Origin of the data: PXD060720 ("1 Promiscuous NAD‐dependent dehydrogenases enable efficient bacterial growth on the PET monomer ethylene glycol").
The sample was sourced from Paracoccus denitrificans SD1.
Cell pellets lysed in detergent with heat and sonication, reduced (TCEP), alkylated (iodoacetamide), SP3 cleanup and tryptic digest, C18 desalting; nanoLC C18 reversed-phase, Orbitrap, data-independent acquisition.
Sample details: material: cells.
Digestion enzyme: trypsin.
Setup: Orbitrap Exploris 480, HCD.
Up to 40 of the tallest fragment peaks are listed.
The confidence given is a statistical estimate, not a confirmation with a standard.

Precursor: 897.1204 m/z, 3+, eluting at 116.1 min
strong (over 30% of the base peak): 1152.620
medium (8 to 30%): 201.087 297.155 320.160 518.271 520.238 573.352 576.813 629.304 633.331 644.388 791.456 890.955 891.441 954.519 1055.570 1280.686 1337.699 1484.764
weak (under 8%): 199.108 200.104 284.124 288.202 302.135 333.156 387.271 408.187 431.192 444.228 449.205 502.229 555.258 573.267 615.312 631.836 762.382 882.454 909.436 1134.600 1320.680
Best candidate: AETFALFEPAQFGQPTYFAWVLR (0.99)
Modified residues: none
Monoisotopic mass: 2688.3377 Da
Cleavages seen: 17 of 22
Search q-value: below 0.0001
From protein: Amino acid ABC transporter substrate-binding protein, PAAT family (Pden_0716, A1AZY4)
Taxon: Paracoccus denitrificans
Observed mass: 2688.339 Da
Assigned peaks:
int. PT	199.108
int. AQ	200.104
b2	201.087
b3-H2O	284.124
y2	288.202
int. PAQ	297.155
b3	302.135
int. TFA	320.160
int. QFG	333.156
y3	387.271
b4-H2O	431.192
b4	449.205
b5-H2O	502.229
b5	520.238
y4	573.352
y9(2+)	576.813
b6-H2O	615.312
int. PAQFGQ	629.304
y10-H2O(2+)	631.836
b6	633.331
y5	644.388
b7-H2O	762.382
y6	791.456
y15-NH3(2+)	882.454
y15(2+)	890.955
precursor-NH3(3+)	891.441
b8	909.436
y7	954.519
y8	1055.570
y9-H2O	1134.600
y9	1152.620
y10	1280.686
y11-NH3	1320.680
y11	1337.699
y12	1484.764